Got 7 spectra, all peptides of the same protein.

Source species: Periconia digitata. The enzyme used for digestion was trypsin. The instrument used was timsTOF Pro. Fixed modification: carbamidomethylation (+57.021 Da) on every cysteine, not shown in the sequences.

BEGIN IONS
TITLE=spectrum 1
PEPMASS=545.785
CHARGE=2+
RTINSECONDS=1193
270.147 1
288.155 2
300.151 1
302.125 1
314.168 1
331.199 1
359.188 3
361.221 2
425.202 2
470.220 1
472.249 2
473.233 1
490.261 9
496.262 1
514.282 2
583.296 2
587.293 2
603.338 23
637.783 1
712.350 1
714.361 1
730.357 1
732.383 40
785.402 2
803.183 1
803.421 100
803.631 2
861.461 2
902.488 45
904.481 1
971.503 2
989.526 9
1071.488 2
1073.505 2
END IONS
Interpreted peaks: y3 +SVR (361.221) | y4 +E (490.261) | y5 +L (603.338) | y6 +E (732.383) | y7 +A (803.421) | y8 +V (902.488) | y9 +S (989.526) | b3 +TSV (288.155) | b4 +A (359.188) | b7 +ELE (730.357) | y4-18 (472.249) | y4-17 (473.233) | y6-18 (714.361) | y7-18 (785.402) | y9-18 (971.503) | b3-18 (270.147) | b5-18 (470.220) | b6-18 (583.296) | b7-18 (712.350) | VAE internal (300.151) | AEL internal (314.168)
Match: TSVAELESVR
Certainty: 99%

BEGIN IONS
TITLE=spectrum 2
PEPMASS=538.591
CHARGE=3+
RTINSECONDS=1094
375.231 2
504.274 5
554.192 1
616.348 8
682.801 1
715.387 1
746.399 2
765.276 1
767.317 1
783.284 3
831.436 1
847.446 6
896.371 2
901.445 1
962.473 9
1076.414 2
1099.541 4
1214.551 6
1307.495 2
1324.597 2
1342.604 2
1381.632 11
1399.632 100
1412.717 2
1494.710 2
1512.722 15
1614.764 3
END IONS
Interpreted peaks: y3 +SLR (375.231) | y4 +E (504.274) | y6 +EI (746.399) | y7 +T (847.446) | y8 +D (962.473) | y9 +H (1099.541) | y10 +D (1214.551) | y11 +Q (1342.604) | y12 +G (1399.632) | y13 +L (1512.722) | b7 (767.317) | y11-18 (1324.597) | y12-18 (1381.632) | y13-18 (1494.710)
Match: TLGQDHDTEIESLR
Certainty: 99%

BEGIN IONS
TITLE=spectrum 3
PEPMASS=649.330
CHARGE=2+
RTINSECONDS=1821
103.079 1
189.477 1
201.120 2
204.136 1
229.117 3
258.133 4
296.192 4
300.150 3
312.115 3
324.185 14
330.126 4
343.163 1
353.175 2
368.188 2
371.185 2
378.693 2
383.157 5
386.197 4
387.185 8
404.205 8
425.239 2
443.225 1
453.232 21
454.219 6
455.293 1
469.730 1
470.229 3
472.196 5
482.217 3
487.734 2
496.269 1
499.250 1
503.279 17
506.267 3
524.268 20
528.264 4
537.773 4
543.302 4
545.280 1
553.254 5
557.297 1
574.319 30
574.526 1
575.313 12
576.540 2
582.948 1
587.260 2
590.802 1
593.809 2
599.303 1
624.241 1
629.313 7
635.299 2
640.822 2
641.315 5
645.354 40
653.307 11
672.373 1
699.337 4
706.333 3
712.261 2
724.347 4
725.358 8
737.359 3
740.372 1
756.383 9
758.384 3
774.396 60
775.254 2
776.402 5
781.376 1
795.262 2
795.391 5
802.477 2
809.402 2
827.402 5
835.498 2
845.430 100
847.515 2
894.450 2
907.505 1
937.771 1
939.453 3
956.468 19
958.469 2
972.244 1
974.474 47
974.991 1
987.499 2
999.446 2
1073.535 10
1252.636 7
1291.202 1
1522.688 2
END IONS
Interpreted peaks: y3 +QEK (404.205) | y4 +V (503.279) | y5 +A (574.319) | y6 +A (645.354) | y7 +E (774.396) | y8 +A (845.430) | y9 +E (974.474) | y9^2+ (487.734) | y10 +V (1073.535) | y11^2+ +L (593.809) | b3 +(pyro)-QLV (324.185) | b4 +E (453.232) | b5 +A (524.268) | b6 +E (653.307) | b7 +A (724.347) | b8 +A (795.391) | b9 +V (894.450) | y3-18 (386.197) | y3-17 (387.185) | y5-17 (557.297) | y7-18 (756.383) | y7-18^2+ (378.693) | y9-18 (956.468) | y10-18^2+ (528.264) | b6-18 (635.299) | b7-18 (706.333) | a3 (296.192) | a4 (425.239) | parent-17^2+ (640.822) | VE-28 internal (201.120) | VE internal (229.117) | EAE-18 internal (312.115) | EAE internal (330.126)
Match: (pyro)-QLVEAEAAVQEK
Certainty: 99%

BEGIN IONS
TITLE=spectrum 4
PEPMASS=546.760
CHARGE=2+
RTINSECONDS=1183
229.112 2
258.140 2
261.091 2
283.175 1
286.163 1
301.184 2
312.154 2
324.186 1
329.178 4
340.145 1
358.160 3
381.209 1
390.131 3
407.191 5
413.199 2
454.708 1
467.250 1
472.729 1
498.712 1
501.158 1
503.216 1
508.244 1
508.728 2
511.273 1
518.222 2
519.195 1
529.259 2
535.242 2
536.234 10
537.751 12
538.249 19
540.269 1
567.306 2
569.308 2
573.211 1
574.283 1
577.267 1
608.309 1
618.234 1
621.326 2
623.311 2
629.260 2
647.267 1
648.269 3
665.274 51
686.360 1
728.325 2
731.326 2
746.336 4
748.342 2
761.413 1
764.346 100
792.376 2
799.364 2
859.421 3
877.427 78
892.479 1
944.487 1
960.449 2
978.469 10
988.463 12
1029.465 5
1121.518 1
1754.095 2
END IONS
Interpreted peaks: y3 +MEK (407.191) | y4 +E (536.234) | y5 +E (665.274) | y6 +V (764.346) | y7 +L (877.427) | y8 +T (978.469) | b3 +NTL (329.178) | y2-18 (258.140) | y4-18 (518.222) | y5-18 (647.267) | y6-18 (746.336) | y7-18 (859.421) | y8-18 (960.449) | b3-17 (312.154) | b7-18 (799.364) | a3 (301.184) | parent-18^2+ (537.751) | parent-17^2+ (538.249) | VEE-18 internal (340.145) | VEE internal (358.160) | EEM internal (390.131)
Match: NTLVEEMEK
Certainty: 99%

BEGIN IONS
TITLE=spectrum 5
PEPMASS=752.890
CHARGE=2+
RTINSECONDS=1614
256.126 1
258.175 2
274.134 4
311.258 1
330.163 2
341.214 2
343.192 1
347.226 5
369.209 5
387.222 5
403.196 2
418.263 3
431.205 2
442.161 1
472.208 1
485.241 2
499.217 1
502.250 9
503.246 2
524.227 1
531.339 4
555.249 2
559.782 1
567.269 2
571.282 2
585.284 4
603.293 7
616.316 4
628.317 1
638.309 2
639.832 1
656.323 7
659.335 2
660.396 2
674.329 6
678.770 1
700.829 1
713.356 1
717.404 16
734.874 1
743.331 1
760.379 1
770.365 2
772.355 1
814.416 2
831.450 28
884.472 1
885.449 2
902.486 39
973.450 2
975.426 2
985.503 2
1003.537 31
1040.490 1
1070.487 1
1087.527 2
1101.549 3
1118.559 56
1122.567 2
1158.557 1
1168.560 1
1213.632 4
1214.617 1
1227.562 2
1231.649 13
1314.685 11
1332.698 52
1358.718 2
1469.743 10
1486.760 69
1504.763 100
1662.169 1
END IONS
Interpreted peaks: y3 +SLK (347.226) | y4 +A (418.263) | y5 +L (531.339) | y6 +E (660.396) | y7 +G (717.404) | y8 +N (831.450) | y9 +A (902.486) | y10 +T (1003.537) | y11 +D (1118.559) | y11^2+ (559.782) | y12 +L (1231.649) | y12^2+ (616.316) | y13 +T (1332.698) | b3 +TAT (274.134) | b4 +L (387.222) | b5 +D (502.250) | b6 +T (603.293) | b7 +A (674.329) | b11 (1087.527) | b12 +A (1158.557) | y8-17 (814.416) | y9-18 (884.472) | y9-17 (885.449) | y11-17 (1101.549) | y12-18 (1213.632) | y12-17 (1214.617) | y13-18 (1314.685) | b3-18 (256.126) | b4-18 (369.209) | b6-18 (585.284) | b7-18 (656.323) | b8-18 (770.365) | b11-17 (1070.487) | b13-18 (1227.562) | TLD internal (330.163)
Match: TATLDTANGELASLK
Certainty: 99%

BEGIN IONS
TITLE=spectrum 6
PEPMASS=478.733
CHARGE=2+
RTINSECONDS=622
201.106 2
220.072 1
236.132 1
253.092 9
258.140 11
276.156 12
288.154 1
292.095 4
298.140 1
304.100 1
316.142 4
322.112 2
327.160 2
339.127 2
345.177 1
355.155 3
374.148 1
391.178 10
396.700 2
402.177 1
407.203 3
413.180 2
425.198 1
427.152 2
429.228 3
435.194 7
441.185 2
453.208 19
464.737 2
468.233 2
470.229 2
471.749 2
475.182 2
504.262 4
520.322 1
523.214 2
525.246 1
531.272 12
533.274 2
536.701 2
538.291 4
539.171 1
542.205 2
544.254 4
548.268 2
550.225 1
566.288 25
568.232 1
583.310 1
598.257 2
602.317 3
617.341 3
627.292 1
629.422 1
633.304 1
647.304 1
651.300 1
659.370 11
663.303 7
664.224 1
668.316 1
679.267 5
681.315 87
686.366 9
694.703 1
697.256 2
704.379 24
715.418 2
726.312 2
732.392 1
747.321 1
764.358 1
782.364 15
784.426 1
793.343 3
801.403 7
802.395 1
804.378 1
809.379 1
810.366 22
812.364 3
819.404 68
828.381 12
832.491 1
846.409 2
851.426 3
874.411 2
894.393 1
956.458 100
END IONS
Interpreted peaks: y2 +EK (276.156) | y3 +D (391.178) | y4 +L (504.262) | y5 +L (617.341) | y6 +S (704.379) | y7 +D (819.404) | b2 +HD (253.092) | b4 +SL (453.208) | b5 +L (566.288) | b6 +D (681.315) | b7 +E (810.366) | y2-18 (258.140) | y3-17 (374.148) | y6-18 (686.366) | y7-18 (801.403) | b3-18 (322.112) | b4-18 (435.194) | b6-18 (663.303) | a5 (538.291) | a7 (782.364) | parent-17^2+ (470.229) | parent (956.458) | DSLL internal (429.228)
Match: HDSLLDEK
Certainty: 99%

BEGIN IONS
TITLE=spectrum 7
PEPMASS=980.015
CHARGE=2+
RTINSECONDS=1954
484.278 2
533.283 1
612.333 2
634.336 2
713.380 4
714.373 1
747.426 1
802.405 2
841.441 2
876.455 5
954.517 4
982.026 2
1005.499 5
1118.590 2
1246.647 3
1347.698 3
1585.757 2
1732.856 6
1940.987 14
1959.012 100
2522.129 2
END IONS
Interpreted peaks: y5 (533.283) | y6 +T (634.336) | y7 +L (747.426) | y8 +E (876.455) | y9 +E (1005.499) | y10 +I (1118.590) | y11 +Q (1246.647) | y12 +T (1347.698) | y14^2+ +QQ (802.405) | y15 +E (1732.856) | b4 (484.278) | b5 +Q (612.333) | b6 +T (713.380) | b7 +Q (841.441) | b8 +I (954.517) | parent (1959.012)
Match: LIEQQTQIEELTSEVAK
Certainty: 99%

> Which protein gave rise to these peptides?
Uncharacterized protein (PDIGIT_LOCUS4824, A0A9W4XNP3).